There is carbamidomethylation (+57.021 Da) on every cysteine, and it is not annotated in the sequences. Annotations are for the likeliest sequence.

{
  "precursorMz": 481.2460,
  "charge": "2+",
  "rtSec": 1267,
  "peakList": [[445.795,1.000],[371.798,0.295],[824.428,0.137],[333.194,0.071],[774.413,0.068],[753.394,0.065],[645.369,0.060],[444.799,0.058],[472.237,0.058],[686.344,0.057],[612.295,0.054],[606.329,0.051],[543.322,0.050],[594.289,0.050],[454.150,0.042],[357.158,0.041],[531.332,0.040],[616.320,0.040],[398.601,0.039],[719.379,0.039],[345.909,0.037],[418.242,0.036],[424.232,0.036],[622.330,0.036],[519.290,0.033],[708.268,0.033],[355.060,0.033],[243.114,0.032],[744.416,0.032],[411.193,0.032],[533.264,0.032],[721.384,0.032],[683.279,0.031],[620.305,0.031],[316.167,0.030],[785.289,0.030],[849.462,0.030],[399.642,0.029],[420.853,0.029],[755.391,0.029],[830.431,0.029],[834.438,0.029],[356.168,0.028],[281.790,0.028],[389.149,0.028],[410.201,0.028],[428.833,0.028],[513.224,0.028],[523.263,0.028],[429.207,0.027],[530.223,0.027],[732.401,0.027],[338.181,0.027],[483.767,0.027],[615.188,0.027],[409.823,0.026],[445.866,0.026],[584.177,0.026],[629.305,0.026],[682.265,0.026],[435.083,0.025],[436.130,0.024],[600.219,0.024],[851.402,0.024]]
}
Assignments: {"333.194": "y2+ +WK", "519.290": "y4+ +SV", "606.329": "y5+ +S", "753.394": "y6+ +F", "824.428": "y7+ +A", "356.168": "b3+ +HAF", "629.305": "b6+ +SSV", "316.167": "y2-NH3+", "472.237": "p-H2O++"}
Best candidate: HAFSSVWK
Certainty: 90%
Other contenders: nothing close
Formula: C46H64N12O11
Precursor error: -4.5 ppm
Matched intensity: 14%
Bonds covered: 5 of 7
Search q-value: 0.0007
Source protein: OAR protein (CCNA_00776, A0A0H3C5J4)
Protein positions: 418-425
Species: Caulobacter vibrioides
Precursor neutral mass: 960.477 Da
Residues whose order the peaks leave open: S5-V6, W7-K8

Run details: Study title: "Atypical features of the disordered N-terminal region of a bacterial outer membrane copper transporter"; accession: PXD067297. Species sampled: Caulobacter vibrioides NA1000. Sample conditions: strain: NA1000; medium: PYE. The protease used was trypsin. The data come from timsTOF Pro.